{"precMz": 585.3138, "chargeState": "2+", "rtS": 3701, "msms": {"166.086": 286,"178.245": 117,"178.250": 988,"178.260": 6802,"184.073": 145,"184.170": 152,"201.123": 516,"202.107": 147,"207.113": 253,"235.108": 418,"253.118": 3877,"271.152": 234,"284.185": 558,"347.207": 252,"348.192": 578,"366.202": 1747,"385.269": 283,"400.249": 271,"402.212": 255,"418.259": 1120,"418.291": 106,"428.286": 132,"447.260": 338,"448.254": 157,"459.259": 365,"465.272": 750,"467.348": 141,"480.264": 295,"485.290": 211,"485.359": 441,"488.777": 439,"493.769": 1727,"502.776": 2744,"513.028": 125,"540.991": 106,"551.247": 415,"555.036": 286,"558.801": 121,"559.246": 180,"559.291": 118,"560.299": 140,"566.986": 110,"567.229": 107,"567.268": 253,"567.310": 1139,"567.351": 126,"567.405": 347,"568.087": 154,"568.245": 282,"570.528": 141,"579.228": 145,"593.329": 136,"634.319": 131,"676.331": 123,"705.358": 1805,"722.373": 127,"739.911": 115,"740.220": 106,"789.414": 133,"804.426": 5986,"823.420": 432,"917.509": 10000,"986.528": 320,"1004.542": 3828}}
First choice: KAFTEGAVLSF (confidence 0.99)
Molecular formula: C55H84N12O16 | Mass error: +0.2 ppm | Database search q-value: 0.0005 | Species: Homo sapiens | Stretches of unproven order: K1-F3
Fragment matches:
| m/z | ion |
|---|---|
| 166.086 | y1 |
| 201.123 | int. LS |
| 235.108 | y2-H2O |
| 253.118 | y2 |
| 347.207 | b3 |
| 348.192 | y3-H2O |
| 366.202 | y3 |
| 447.260 | y4-H2O |
| 448.254 | b4 |
| 459.259 | b9 2+ |
| 465.272 | y4 |
| 493.769 | b10-H2O 2+ |
| 502.776 | b10 2+ |
| 559.291 | b5-H2O |
| 593.329 | y6 |
| 634.319 | b6 |
| 705.358 | b7 |
| 722.373 | y7 |
| 804.426 | b8 |
| 823.420 | y8 |
| 917.509 | b9 |
| 986.528 | b10-H2O |
| 1004.542 | b10 |

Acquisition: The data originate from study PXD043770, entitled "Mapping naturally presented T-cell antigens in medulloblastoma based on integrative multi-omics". Species: Homo sapiens. Sample details: material: brain tumor tissue; clinical group: medulloblastoma; extract: HLA class I immunoprecipitation (W6/32). The peptides were analyzed without enzymatic digestion. The peptide ions were fragmented by CID; the mass spectrometer was Orbitrap Fusion Lumos.